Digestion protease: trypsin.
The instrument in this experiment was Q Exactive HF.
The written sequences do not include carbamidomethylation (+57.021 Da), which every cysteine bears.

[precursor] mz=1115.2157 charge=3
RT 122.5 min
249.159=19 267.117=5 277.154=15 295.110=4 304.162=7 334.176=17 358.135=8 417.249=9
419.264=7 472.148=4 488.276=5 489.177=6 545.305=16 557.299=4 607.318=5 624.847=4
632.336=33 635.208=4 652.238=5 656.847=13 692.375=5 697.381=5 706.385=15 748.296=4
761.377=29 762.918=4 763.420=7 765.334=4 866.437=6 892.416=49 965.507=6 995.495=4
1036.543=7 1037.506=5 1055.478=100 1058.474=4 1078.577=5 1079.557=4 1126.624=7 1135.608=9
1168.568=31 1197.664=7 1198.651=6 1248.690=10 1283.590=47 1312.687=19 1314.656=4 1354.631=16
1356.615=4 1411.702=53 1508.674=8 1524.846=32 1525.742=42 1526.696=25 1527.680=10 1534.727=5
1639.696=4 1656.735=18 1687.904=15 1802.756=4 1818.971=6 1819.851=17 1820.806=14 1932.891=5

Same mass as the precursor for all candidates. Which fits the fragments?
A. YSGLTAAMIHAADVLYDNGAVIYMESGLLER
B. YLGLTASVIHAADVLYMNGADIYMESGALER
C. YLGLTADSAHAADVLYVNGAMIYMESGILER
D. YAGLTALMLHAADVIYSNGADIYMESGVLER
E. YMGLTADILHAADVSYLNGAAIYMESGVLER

Best fit: B
b and y ions that find a matching peak: 3 for A, 22 for B, 4 for C, 3 for D and 3 for E.

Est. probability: 99%
Ion assignments: 249.159 is a_2; 267.117 is internal YM-CO; 277.154 is b_2; 295.110 is internal YM; 304.162 is y_2; 334.176 is b_3; 358.135 is internal NGAD; 417.249 is y_3; 545.305 is y_5; 632.336 is y_6; 656.847 is b_13++; 697.381 is b_14-H2O++; 706.385 is b_7; 761.377 is y_7; 762.918 is b_15++; 763.420 is b_15++ 13C; 892.416 is y_8; 1055.478 is y_9; 1126.624 is b_11; 1168.568 is y_10; 1197.664 is b_12; 1283.590 is y_11; 1312.687 is b_13; 1354.631 is y_12; 1508.674 is y_14-NH3; 1524.846 is b_15; 1525.742 is y_29-NH3++; 1639.696 is y_15-NH3; 1656.735 is y_15; 1687.904 is b_16; 1802.756 is y_16-NH3; 1932.891 is y_17